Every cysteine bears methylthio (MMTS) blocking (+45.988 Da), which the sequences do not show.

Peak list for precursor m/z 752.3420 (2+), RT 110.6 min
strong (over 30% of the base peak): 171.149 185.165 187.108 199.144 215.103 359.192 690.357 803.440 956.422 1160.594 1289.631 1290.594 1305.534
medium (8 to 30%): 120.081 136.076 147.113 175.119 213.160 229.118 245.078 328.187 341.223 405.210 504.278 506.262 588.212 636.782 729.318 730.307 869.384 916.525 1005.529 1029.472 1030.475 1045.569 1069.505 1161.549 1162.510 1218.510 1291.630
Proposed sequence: VVSCLSTCIFPDK, 0.99
Modified residues: only the fixed ones
Monoisotopic mass: 1502.6642 Da
Precursor mass error: +3.5 ppm
Explained intensity: 36%
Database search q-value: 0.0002
From protein: GDP-L-fucose synthase (Gfus, G3V762)
Residues: 109-121
Protein's organism: Rattus norvegicus
Observed mass: 1502.669 Da
Identified fragments: {"y1+": 147.113, "y3+": 359.192, "y4+": 506.262, "y7+": 869.384, "y8+": 956.422, "y9+": 1069.505, "y10+": 1218.510, "y11+": 1305.534, "b2+": 199.144, "a2+": 171.149, "imm(F)": 120.081}
Likely interfering peptide: DVEDEILWVTER/2 at m/z 752.38, with y1+ 175.119, b2+ 215.103, y3+ 405.210, y4+ 504.278, b5+ 588.212, y5+ 690.357, y6+ 803.440, y7+ 916.525, y8+ 1045.569, y9+ 1160.594, y10+ 1289.631

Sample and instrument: The sample material stems from Rattus norvegicus. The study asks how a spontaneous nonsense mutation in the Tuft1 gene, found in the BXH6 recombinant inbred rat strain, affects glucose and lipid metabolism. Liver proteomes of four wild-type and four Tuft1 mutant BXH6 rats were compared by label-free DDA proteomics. Sample conditions: strain: BXH6 recombinant inbred; material: liver; genotype: wild type. Protease: trypsin. Spectra were recorded on Orbitrap Exploris 480 using HCD fragmentation.